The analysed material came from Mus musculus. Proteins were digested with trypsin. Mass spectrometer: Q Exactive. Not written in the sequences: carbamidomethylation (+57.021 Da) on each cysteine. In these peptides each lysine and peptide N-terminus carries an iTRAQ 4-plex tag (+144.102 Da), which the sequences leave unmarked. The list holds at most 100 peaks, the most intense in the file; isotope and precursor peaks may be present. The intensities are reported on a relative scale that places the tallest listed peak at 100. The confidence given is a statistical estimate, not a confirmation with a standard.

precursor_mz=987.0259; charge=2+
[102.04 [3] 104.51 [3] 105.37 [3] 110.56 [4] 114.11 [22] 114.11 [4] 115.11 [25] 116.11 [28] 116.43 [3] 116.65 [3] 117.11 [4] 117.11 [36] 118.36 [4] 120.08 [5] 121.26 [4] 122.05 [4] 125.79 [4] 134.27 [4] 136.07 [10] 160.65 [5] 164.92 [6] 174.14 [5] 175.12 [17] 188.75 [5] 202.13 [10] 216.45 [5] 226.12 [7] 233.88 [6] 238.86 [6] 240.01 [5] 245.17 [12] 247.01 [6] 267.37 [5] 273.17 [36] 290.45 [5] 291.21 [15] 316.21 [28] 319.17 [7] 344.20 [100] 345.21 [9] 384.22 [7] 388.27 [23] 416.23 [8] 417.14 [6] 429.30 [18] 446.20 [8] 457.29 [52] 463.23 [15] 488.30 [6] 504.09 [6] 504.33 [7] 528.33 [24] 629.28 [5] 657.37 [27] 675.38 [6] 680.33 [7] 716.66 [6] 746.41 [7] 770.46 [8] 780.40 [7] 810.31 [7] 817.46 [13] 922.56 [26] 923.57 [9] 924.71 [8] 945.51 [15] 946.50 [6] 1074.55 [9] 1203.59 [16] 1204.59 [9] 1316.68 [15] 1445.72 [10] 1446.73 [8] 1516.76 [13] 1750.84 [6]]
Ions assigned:
m/z 175.12: y1 +R
m/z 319.17: y3 +GS
m/z 463.23: y5 +GS
m/z 675.38: y7 +LV
m/z 746.41: y8 +A
m/z 817.46: y9 +A
m/z 945.51: y10 +Q
m/z 1074.55: y11 +E
m/z 1203.59: y12 +E
m/z 1316.68: y13 +L
m/z 1445.72: y14 +E
m/z 1516.76: y15 +A
m/z 202.13: b1 +G
m/z 273.17: b2 +A
m/z 344.20: b3 +A
m/z 457.29: b4 +L
m/z 528.33: b5 +A
m/z 657.37: b6 +E
m/z 770.46: b7 +L
m/z 446.20: y5-NH3
m/z 174.14: a1
m/z 245.17: a2
m/z 316.21: a3
m/z 429.30: a4
m/z 384.22: QAAL internal
m/z 114.11: reporter ion
m/z 114.11: reporter ion
m/z 115.11: reporter ion
m/z 116.11: reporter ion
m/z 117.11: reporter ion
m/z 117.11: reporter ion
m/z 345.21: b3 iso1
m/z 1204.59: y12 iso1
m/z 1446.73: y14 iso1
Leading candidate: GAALAELEEQAALVGSGSR, probability 99%
Formula: C80[13C]3H141N24[15N]O30
Precursor mass error: +1.3 ppm
Cleavages seen: 15 of 18
Protein match: A-kinase anchor protein 4 (Akap4, Q60662)
Measured neutral mass: 1972.037 Da
Termini: one end was not made by the enzyme